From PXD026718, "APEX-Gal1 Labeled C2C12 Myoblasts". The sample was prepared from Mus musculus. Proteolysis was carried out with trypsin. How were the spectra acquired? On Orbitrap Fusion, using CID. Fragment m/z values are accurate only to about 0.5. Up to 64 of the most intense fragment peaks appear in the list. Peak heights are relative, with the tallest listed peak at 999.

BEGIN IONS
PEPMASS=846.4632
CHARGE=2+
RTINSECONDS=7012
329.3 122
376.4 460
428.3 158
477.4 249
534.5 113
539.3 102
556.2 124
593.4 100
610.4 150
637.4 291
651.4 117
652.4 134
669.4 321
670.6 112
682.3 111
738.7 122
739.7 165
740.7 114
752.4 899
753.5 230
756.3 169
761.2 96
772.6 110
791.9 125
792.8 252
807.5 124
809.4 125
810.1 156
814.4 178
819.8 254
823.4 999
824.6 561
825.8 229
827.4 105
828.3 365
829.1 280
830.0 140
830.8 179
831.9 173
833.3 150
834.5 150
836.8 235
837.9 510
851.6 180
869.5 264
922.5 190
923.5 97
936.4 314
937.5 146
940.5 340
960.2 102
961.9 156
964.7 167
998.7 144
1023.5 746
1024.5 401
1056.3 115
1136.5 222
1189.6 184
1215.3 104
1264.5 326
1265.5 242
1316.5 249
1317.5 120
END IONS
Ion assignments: b3 (329.3); y1 (376.4); b4 (428.3); y2 (477.4); b5-NH3 (539.3); b5 (556.2); y3 (637.4); b6-H2O (651.4); b6-NH3 (652.4); b6 (669.4); b6 M+1 (670.6); y10(2+) (682.3); y4 (752.4); y4 M+1 (753.5); b7 (756.3); y5 (823.4); y5 M+1 (824.6); prec-H2O(2+) (837.9); b8-H2O (851.6); b8 (869.5); b9-H2O (922.5); y6 (936.4); y6 M+1 (937.5); b9 (940.5); y7 (1023.5); y7 M+1 (1024.5); y8 (1136.5); y9 (1264.5); y9 M+1 (1265.5); b12 (1316.5); b12 M+1 (1317.5)
What it could be:
- SQLVQLSLADC(+57.02)TK(+229.16) 99%
Modified residues: carbamidomethylation on C11 and a TMT 6/10/11-plex tag on K13
Formula: C69[13C]4H127N18[15N]O24S
Precursor error: -0.5 ppm
Bond coverage: 10 of 12
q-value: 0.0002
Organism: Mus musculus
Neutral mass: 1690.912 Da
Residues the ladder does not order: S1-L3